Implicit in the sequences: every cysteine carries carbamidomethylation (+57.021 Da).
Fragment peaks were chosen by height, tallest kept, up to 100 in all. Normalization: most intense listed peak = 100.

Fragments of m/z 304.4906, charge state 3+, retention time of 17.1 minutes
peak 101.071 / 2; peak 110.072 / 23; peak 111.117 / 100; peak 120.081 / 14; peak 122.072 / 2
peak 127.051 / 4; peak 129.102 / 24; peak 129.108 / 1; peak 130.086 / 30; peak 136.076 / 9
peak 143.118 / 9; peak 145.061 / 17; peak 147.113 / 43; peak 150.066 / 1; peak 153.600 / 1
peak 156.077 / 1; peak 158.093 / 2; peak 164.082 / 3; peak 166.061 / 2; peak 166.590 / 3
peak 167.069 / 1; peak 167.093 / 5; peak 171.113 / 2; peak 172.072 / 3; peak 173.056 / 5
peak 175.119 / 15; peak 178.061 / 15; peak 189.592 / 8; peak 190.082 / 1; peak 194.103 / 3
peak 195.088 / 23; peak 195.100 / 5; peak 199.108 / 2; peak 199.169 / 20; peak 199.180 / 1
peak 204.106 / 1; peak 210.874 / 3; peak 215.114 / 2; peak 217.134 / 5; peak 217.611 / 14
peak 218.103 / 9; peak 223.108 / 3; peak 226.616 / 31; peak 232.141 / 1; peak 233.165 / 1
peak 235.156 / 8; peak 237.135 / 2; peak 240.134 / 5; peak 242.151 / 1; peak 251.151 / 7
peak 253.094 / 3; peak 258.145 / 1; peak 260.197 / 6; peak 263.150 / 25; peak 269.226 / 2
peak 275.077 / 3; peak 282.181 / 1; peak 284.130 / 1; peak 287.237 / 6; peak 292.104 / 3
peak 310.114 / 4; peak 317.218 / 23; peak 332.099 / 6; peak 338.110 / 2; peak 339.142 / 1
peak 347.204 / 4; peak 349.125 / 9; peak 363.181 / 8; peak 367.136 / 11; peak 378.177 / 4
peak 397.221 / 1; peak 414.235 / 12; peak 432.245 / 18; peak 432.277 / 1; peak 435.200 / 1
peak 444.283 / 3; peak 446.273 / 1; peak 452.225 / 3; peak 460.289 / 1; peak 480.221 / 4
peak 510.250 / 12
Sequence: GHN(deam)GLDGLK
How sure: 0.99
Formula: C38H62N12O14
Intensity explained: 36%
Bond coverage: 7 of 8
From protein: Collagen alpha-2(I) chain (COL1A2, P08123)
Location: 181-189
Species: Homo sapiens
Annotation: 110.072 imm(H), 129.102 y1-H2O, 130.086 y1-NH3, 147.113 y1, 167.093 a2, 195.088 b2, 260.197 y2, 292.104 b3-H2O, 310.114 b3, 317.218 y3, 339.142 a4, 349.125 b4-H2O, 367.136 b4, 414.235 y4-H2O, 432.245 y4, 452.225 a5, 480.221 b5

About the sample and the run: This sample is of Homo sapiens origin. The sample: material: brain microvessels; extract: tryptic peptides (FASP). Digested with trypsin. Fragmentation was carried out by HCD, with Q Exactive HF as the instrument.